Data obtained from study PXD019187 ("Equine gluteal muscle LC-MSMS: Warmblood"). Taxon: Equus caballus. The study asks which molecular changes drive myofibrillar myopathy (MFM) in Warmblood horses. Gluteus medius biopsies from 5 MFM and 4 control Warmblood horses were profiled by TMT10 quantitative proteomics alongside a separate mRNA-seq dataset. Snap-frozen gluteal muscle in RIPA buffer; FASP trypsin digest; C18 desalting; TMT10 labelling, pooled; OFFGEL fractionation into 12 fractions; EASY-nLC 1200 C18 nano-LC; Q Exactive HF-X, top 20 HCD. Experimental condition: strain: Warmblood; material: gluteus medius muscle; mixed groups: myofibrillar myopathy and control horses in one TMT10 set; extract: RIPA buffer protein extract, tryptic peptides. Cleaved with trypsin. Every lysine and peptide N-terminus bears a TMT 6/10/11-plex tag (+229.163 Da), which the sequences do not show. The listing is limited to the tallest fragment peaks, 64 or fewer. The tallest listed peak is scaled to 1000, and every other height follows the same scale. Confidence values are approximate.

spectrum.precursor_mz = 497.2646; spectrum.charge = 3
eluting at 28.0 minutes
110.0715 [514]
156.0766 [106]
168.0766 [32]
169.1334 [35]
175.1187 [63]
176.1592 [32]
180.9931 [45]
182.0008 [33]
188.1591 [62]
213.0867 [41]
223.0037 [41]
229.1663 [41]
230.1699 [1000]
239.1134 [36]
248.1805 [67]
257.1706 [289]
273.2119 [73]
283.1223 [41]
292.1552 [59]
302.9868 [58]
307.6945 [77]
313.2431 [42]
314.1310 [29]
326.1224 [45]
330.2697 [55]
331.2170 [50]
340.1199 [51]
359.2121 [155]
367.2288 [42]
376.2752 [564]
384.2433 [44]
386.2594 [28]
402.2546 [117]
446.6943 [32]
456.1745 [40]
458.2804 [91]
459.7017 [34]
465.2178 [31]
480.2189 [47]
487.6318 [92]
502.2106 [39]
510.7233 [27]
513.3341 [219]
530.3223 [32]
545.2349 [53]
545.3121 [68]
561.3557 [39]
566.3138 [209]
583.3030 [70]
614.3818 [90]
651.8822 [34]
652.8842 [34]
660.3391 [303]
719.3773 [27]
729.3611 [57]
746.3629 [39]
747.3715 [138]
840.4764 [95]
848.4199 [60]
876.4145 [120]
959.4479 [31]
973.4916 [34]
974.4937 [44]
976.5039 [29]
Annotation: 110.0715 = imm(H), 230.1699 = cleaved tag, 239.1134 = int TH, 257.1706 = y2²⁺, 307.6945 = y3²⁺, 331.2170 = a1, 359.2121 = b1, 376.2752 = y1, 458.2804 = b2, 513.3341 = y2, 545.3121 = b3, 614.3818 = y3, 660.3391 = b4, 719.3773 = a5, 729.3611 = b5-H2O, 747.3715 = b5, 848.4199 = a6, 876.4145 = b6, 959.4479 = b7-H2O
Top candidate: EVSDSETHK (99%)
Mods: only the fixed ones; Calculated mass: 1488.7826 Da; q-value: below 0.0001; Source protein: Myomesin 2 (MYOM2, F7AS17); Location: 1055-1063; Species: Equus caballus; Observed mass: 1488.772 Da